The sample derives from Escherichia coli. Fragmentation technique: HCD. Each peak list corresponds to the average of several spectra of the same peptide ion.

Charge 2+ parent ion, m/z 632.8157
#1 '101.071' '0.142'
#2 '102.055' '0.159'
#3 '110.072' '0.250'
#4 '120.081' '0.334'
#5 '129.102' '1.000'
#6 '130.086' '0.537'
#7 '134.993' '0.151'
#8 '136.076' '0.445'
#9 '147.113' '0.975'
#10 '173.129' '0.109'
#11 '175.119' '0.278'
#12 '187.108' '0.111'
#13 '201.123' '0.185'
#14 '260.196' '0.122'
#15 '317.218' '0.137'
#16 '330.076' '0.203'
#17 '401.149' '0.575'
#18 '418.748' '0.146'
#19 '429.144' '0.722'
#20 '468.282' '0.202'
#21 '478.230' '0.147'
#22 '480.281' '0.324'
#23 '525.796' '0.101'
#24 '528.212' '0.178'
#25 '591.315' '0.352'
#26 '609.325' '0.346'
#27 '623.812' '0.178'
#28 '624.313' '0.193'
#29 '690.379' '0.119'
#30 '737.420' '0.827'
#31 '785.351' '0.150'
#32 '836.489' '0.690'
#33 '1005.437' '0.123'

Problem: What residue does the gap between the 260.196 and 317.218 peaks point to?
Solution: The residue mass of glycine (G) is 57.021, which matches the gap of 57.022.

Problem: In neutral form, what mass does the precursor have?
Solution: Multiplying (m/z − 1.00728) by 2 gives a neutral mass of 1263.617 Da.

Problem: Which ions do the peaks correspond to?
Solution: imm E at 102.055; y1-H2O at 129.102; y1-NH3 at 130.086; imm Y at 136.076; y1 at 147.113; y2 at 260.196; y3 at 317.218; b3 at 330.076; a4 at 401.149; y7(2+) at 418.748; b4 at 429.144; y8(2+) at 468.282; internal-KEYG at 478.230; y4 at 480.281; y9(2+) at 525.796; b5 at 528.212; y5-H2O at 591.315; y5 at 609.325; prec-H2O(2+) at 623.812; prec-H2O(2+) isotope at 624.313; y6 at 737.420; b7 at 785.351; y7 at 836.489; b9 at 1005.437

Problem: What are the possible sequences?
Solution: C[Pyro-carbamidomethyl]ADVVKEYGIK (confidence 99%)

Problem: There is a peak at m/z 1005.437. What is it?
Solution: The ion b9 accounts for m/z 1005.437: the first 9 residues (CADVVKEYG), charge 1+.